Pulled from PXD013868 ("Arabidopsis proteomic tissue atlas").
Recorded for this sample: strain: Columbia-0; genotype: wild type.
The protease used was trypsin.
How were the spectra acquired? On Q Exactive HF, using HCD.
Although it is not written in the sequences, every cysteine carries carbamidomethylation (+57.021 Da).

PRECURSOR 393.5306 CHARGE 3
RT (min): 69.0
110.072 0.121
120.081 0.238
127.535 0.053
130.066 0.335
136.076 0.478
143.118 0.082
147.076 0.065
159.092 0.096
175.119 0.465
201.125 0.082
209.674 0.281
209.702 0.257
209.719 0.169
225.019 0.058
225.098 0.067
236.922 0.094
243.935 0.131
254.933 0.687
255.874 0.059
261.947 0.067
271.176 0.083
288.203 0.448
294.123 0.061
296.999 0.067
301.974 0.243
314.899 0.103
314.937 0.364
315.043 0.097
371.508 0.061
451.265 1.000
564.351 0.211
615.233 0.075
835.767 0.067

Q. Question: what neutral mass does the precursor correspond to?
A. 1177.570 Da, calculated as (m/z − 1.00728) × 3.

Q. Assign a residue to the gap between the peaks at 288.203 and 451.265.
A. That is a gap of 163.062, so it matches tyrosine (Y) (residue mass 163.063).

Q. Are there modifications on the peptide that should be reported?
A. Yes (oxidation on M2).

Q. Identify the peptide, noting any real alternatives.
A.
1. GM[Oxidation]HSWLYLR [high, 99%]

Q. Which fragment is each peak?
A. 451.27 [y3] | 136.08 [Imm-Y] | 175.12 [y1] | 288.20 [y2] | 564.35 [y4] | 110.07 [Imm-H] | 159.09 [Imm-W] | 271.18 [y2-17] | 615.23 [b5] | 225.10 [int(HS)]